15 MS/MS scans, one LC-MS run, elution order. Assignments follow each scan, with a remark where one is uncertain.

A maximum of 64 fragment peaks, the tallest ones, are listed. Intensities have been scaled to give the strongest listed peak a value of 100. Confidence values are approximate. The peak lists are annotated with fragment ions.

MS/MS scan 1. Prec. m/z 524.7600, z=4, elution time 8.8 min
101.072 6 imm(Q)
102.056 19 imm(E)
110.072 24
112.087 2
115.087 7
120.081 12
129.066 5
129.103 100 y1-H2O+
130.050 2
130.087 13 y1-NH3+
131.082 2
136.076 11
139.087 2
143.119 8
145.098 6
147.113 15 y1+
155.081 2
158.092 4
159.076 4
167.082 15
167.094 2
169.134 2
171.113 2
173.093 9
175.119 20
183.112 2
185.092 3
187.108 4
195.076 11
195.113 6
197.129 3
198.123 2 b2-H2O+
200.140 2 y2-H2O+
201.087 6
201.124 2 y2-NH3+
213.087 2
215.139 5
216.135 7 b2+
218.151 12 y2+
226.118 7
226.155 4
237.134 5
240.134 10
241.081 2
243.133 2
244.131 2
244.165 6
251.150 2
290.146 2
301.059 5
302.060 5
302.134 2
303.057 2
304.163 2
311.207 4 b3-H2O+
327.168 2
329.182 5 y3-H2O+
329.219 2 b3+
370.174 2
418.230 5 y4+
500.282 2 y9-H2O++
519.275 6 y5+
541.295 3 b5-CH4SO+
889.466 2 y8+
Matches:
1. SKIEM(+15.99)EETDKEQLTAEAK | strong, 90%
Elemental formula: C86H146N22O36S; Monoisotopic mass: 2094.9991 Da; Residues whose order the peaks leave open: S1-K2, E4-K10, E11-L13, A15-E16

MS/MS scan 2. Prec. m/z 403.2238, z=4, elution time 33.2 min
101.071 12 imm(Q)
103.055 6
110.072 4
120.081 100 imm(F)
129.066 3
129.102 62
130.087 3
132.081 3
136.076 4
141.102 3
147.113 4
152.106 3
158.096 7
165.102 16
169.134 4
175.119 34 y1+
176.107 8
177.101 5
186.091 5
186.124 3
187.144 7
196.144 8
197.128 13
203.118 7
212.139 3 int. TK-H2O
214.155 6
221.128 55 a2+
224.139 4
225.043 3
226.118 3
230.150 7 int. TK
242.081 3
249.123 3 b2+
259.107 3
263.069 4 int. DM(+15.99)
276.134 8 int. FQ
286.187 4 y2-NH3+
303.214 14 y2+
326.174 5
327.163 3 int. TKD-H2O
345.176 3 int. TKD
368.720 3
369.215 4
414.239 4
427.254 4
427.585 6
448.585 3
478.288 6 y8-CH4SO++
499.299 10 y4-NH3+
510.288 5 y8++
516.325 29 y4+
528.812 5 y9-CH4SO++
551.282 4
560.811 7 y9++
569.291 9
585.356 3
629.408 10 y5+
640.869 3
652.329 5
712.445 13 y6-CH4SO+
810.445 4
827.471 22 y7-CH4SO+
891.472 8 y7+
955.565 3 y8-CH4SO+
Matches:
1. TFQLTKDM(+15.99)INVKR | very strong, 99%
Elemental formula: C70H120N20O21S; Monoisotopic mass: 1608.8658 Da; Residues whose order the peaks leave open: T1-F2, Q3-L4, D7-M8, N10-V11

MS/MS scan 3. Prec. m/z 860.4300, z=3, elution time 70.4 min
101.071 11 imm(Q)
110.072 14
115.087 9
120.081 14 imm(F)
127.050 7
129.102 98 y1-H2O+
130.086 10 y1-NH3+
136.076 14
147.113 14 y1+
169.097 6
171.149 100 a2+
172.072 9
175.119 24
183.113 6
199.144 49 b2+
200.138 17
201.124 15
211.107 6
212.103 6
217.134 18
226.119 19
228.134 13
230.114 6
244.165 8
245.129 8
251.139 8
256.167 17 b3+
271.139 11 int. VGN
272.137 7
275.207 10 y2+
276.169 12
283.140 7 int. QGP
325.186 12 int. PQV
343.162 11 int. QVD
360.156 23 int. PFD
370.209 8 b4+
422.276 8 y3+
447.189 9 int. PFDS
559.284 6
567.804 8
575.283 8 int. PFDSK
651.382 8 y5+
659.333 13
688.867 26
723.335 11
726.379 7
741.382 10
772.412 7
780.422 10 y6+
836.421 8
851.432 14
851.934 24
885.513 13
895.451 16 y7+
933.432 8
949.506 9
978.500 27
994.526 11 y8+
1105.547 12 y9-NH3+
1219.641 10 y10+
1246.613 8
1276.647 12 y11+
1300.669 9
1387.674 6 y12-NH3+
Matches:
1. VVGNPFDSKTEQGPQVDETQFKK selected as M+1 | moderate, 80%
2. VVGNPFDSKTEQ(+0.98)GPQVDETQFKK | very weak, 10%

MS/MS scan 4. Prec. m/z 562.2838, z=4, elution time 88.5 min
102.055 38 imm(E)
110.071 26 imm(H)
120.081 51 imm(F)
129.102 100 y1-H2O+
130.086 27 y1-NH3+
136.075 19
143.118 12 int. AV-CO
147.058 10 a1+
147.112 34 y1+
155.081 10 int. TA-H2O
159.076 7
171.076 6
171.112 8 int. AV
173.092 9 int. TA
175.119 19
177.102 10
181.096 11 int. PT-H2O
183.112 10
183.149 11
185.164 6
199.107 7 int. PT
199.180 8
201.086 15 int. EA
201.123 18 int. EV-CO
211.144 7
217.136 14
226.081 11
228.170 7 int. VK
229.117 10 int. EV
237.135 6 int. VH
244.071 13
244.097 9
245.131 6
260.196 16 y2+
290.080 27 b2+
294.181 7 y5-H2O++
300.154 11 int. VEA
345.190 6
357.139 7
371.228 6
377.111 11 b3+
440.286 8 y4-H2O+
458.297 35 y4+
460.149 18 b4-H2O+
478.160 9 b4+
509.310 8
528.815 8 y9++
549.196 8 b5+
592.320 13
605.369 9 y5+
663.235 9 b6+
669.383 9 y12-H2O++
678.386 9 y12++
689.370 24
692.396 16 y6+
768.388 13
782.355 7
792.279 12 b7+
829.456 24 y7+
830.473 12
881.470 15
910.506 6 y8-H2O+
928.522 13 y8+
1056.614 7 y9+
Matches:
1. (+43.01)-MDSTANEVEAVKVHSFPTLK | very strong, 99%
Elemental formula: C97H156N26O33S; Monoisotopic mass: 2245.1049 Da; Residues whose order the peaks leave open: M1-D2, E9-V11, P17-T18

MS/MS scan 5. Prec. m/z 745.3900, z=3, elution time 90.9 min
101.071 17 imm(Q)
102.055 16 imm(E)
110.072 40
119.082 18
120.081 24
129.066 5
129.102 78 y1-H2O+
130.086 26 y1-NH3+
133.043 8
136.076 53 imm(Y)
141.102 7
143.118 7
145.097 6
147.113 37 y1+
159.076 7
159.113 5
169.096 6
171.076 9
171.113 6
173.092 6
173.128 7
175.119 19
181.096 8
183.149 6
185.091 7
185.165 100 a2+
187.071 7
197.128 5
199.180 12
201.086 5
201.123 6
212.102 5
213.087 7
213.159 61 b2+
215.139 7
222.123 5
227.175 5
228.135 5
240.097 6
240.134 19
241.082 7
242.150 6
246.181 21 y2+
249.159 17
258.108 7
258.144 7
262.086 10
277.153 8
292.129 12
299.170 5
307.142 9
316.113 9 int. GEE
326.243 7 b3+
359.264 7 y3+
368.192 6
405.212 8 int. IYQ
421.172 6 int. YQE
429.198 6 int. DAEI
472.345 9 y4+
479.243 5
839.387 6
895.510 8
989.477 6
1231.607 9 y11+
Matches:
1. VIIYQEKQGEEEDAEIIVK selected as M+1 | moderate, 75%
2. VIIYQEKQ(+0.98)GEEEDAEIIVK | very weak, 5%
3. VIIYQ(+0.98)EKQGEEEDAEIIVK | very weak, 5%

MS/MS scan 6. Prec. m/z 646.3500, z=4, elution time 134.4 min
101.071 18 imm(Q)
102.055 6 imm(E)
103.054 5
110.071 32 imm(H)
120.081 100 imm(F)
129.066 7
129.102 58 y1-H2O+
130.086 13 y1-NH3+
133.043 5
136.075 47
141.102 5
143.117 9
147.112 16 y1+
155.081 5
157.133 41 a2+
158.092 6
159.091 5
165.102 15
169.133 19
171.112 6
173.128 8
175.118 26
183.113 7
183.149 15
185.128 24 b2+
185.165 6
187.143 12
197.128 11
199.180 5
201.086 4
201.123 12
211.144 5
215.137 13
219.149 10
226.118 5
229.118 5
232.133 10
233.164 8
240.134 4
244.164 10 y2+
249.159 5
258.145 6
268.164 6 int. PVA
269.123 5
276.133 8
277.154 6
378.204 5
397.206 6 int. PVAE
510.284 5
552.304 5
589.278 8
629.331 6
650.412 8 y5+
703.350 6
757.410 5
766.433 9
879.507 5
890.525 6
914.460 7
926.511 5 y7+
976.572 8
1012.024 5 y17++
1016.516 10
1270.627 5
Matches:
1. ALVFQPVAELKDQTDFEHRIPK selected as M+1 | strong, 90%
Elemental formula: C118H185N31O34; Monoisotopic mass: 2580.3700 Da; Residues whose order the peaks leave open: A1-L2, V3-Q5, P6-D15, F16-E17, H18-I20

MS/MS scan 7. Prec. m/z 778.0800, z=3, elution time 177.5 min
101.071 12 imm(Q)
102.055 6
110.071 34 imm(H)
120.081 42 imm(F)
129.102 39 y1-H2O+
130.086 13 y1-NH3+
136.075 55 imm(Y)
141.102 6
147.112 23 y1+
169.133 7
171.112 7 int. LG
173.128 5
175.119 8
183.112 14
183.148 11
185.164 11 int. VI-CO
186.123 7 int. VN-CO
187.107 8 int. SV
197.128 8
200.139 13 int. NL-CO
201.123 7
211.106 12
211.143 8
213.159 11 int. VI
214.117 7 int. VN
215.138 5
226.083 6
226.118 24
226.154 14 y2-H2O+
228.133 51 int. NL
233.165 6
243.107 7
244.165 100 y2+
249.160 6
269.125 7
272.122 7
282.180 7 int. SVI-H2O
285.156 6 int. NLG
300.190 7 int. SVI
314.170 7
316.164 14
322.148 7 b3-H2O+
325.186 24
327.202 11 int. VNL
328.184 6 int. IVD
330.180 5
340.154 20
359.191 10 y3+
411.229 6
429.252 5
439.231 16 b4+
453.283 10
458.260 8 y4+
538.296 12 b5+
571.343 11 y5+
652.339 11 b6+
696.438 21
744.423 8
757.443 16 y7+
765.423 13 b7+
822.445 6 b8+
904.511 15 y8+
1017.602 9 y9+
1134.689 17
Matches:
1. TTHVVNLGSN(+0.98)QYLFSVIVDPK | weak, 50%
2. TTHVVNLGSNQ(+0.98)YLFSVIVDPK | very weak, 35%
3. TTHVVNLGSNQYLFSVIVDPK selected as M+1 | very weak, 10%

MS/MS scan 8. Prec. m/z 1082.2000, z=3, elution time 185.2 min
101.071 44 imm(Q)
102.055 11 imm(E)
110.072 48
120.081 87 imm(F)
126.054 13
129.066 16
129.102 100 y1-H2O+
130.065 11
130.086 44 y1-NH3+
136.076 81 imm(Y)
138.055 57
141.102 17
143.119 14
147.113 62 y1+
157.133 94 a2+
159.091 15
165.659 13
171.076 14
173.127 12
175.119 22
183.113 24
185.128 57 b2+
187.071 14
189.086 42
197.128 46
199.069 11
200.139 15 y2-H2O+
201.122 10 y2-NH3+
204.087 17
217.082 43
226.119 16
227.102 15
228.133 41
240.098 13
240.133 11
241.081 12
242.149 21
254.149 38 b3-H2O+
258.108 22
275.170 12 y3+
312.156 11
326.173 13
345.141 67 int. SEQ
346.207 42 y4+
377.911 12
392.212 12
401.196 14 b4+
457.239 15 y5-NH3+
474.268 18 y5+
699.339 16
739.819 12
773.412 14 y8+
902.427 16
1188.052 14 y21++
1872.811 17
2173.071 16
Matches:
1. ALSEQINIFFDYSGRDLEDKEGEIQAGAK selected as M+1 | strong, 90%
Elemental formula: C142H219N37O50; Monoisotopic mass: 3242.5732 Da; Residues whose order the peaks leave open: A1-L2, S3-E4, Q5-I8, F9-E21, G22-I24, G27-A28

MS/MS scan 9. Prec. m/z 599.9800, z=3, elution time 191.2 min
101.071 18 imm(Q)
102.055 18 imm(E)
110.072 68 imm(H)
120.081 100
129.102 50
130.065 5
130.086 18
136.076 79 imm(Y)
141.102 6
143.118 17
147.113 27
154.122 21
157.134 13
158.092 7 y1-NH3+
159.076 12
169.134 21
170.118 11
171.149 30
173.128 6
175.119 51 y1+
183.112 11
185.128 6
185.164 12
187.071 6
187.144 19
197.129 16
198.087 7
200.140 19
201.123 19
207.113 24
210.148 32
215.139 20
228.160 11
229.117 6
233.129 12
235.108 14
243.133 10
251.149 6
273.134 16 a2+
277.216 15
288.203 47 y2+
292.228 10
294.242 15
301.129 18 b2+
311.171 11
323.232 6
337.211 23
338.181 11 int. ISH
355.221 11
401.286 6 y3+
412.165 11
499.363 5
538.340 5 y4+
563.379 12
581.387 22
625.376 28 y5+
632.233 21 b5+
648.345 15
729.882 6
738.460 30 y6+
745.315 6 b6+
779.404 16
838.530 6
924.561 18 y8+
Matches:
1. HYSDELQSVISHLLR selected as M+1 | strong, 85%
2. something unlisted | very weak, 15%
Elemental formula: C79H125N23O25; Monoisotopic mass: 1795.9217 Da; Residues whose order the peaks leave open: H1-Y2, S3-E5, S8-V9

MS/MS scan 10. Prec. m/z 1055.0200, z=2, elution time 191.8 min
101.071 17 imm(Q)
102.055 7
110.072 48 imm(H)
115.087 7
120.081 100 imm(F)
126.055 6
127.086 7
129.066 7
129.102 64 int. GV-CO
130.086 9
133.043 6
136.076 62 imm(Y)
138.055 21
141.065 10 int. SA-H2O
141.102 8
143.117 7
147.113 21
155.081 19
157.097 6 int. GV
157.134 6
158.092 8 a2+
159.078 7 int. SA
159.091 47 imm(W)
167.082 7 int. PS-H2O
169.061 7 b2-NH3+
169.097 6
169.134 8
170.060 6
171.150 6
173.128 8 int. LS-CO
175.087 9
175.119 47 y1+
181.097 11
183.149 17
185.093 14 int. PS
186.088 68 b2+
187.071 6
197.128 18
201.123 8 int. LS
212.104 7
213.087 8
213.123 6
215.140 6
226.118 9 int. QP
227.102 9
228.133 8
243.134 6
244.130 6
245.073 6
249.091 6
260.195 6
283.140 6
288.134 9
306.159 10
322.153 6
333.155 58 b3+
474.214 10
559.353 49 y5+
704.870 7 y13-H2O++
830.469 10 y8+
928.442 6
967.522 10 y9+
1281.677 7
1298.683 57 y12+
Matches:
1. ANFWYQPSFHGVDLSALR selected as M+1 | strong, 90%
Elemental formula: C99H138N26O26; Monoisotopic mass: 2107.0276 Da; Residues whose order the peaks leave open: A1-N2, W4-Q6, P7-F9, G11-D13, L14-L17

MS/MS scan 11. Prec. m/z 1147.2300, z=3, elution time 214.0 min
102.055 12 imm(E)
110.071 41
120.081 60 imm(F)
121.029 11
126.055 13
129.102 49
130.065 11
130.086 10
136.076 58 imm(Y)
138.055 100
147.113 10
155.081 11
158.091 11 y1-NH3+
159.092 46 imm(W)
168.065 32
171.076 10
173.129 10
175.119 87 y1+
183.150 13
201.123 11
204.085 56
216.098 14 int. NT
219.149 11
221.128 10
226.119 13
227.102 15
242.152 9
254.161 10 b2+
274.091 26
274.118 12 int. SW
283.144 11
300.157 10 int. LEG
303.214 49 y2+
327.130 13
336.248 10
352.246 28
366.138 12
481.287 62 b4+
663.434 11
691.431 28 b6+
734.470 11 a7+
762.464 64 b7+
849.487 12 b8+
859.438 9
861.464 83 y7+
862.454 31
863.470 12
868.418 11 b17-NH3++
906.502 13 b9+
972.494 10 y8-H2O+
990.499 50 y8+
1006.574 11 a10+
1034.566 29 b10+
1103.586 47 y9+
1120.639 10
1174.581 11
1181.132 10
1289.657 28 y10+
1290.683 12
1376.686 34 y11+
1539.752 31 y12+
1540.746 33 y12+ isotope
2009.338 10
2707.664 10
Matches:
1. RPLNPLASGQGTSEENTFYSWLEGLC(+57.02)VEKR selected as M+1 | strong, 85%
2. something unlisted | very weak, 15%
Elemental formula: C150H232N42O49S; Monoisotopic mass: 3437.6674 Da; Residues whose order the peaks leave open: R1-P2, L3-N4, P5-L6, G11-F18, G24-E28

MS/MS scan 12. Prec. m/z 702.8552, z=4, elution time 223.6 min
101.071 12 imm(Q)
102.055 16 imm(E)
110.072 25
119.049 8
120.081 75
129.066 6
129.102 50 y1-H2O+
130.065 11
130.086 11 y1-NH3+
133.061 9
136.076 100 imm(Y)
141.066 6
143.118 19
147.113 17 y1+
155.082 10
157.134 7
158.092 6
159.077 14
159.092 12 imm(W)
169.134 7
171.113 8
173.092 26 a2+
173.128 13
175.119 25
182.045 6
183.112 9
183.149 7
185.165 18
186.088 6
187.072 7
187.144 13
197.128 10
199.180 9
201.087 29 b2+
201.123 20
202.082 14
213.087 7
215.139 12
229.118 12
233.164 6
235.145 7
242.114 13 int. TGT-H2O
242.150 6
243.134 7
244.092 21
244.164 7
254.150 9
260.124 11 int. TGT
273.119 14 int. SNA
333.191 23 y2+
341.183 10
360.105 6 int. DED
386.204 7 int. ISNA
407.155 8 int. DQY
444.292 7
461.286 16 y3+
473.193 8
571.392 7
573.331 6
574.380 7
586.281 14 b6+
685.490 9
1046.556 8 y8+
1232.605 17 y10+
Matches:
1. AEISNAIDQYVTGTIGEDEDLIKWK | strong, 90%
Elemental formula: C124H194N30O44; Monoisotopic mass: 2807.3865 Da; Residues whose order the peaks leave open: A1-E2, I3-A6, I7-I15, G16-E17, D18-I22

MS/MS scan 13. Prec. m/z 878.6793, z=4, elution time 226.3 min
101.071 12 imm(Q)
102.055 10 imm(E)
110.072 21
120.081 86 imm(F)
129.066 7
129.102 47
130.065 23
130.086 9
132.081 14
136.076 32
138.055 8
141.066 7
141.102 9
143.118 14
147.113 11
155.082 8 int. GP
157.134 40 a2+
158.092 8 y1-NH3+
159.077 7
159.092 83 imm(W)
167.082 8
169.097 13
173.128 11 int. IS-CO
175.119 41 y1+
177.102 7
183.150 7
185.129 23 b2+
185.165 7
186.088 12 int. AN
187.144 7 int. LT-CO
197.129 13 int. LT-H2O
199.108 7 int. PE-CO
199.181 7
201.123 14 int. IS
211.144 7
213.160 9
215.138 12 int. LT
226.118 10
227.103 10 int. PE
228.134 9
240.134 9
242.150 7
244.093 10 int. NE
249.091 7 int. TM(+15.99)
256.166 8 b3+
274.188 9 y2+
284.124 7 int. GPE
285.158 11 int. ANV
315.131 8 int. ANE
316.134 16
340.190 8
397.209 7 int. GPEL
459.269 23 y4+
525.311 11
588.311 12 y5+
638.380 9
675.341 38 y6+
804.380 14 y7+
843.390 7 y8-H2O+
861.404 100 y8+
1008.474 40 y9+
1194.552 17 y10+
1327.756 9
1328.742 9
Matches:
1. AIANEC(+57.02)QANFISIKGPELLTM(+15.99)WFGESEANVR | strong, 90%
Elemental formula: C154H239N41O49S2; Monoisotopic mass: 3510.6912 Da; Residues whose order the peaks leave open: A1-I2, N4-M21, A28-N29

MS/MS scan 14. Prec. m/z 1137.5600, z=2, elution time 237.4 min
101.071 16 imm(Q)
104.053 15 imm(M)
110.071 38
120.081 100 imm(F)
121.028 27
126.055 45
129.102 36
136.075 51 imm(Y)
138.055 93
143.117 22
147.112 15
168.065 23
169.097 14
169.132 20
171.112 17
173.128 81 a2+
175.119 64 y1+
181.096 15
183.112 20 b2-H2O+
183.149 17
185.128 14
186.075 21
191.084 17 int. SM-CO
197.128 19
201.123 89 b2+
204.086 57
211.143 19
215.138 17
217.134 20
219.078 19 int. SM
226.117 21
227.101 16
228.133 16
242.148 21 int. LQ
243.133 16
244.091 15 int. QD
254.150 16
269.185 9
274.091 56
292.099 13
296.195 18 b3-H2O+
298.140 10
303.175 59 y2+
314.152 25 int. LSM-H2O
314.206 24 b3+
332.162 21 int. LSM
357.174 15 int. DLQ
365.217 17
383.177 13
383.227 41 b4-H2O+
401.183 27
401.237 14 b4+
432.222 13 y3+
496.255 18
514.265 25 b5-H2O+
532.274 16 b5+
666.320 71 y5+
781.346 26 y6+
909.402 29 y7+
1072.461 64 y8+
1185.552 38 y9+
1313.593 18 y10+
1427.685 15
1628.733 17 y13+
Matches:
1. SLLSMLSDLQIYQDSFEQR selected as M+1 | strong, 90%
Elemental formula: C99H157N25O34S; Monoisotopic mass: 2272.1045 Da; Residues whose order the peaks leave open: S1-L2, S7-L9, S15-F16

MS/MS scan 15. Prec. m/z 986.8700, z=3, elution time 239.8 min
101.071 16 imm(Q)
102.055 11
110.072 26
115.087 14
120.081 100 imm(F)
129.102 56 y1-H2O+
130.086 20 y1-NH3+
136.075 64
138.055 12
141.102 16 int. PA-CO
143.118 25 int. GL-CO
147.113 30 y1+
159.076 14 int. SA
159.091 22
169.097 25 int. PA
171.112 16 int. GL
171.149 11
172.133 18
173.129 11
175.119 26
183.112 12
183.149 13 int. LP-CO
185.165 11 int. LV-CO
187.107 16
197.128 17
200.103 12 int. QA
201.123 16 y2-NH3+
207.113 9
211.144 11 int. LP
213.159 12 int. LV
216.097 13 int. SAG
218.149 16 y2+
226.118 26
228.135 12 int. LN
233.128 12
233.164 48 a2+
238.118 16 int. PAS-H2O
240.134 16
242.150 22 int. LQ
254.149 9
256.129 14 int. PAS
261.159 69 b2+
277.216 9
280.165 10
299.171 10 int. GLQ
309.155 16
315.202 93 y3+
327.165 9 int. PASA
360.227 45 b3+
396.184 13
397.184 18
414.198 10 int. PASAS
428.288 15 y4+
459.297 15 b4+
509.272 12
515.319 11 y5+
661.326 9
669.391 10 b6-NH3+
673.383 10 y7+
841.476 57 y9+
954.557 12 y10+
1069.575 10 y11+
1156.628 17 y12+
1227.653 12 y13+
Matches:
1. FLVVLNFGDVGLSAGLQASDLPASASLPAK selected as M+1 | moderate, 75%
2. FLVVLN(+0.98)FGDVGLSAGLQASDLPASASLPAK | very weak, 5%
3. something unlisted | very weak, 20%

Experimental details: This one is from Homo sapiens. Conditions of this sample: strain: HUVEC (primary human umbilical vein endothelial cells); material: endothelial cells; treatment: interleukin 1-beta; extract: cytoplasmic fraction; method: Q Exactive, data-dependent acquisition, label-free. Proteolytic enzyme: trypsin. Ion dissociation was performed by HCD.